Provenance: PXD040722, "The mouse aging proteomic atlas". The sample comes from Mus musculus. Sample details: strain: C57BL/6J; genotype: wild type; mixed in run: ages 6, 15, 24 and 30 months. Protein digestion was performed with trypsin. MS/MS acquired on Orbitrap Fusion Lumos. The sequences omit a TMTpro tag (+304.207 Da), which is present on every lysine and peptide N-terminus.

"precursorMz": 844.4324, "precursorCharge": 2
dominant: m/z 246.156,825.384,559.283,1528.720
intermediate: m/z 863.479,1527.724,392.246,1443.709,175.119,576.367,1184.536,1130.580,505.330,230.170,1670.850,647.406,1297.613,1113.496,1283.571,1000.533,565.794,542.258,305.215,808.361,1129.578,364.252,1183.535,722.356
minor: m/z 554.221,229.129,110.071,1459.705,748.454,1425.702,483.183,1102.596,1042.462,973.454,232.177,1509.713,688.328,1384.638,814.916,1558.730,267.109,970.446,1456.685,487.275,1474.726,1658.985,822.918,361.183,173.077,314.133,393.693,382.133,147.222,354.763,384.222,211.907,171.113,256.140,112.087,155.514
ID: SIAATDHEPTDAR
Probability: 0.99
Mods: only the fixed ones; Molecular formula: C64[13C]7H115N19[15N]2O26; Monoisotopic mass: 1686.8498 Da; Error: +0.3 ppm; Share of listed intensity explained: 60%; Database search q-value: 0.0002
Identified fragments:
mz,ion
246.156,y2
825.384,y7
559.283,y5
863.479,b6
392.246,b1
175.119,y1
576.367,b3
505.330,b2
647.406,b4
1000.533,b7
542.258,y5-NH3
305.215,tag ion
808.361,y7-NH3
1129.578,b8
364.252,a1
1183.535,y11
229.129,y2-NH3
110.071,imm. H
748.454,b5
483.183,internal TDHE
688.328,y6
267.109,internal HE
361.183,y3
314.133,internal PTD
382.133,internal DHE
112.087,imm. R-NH3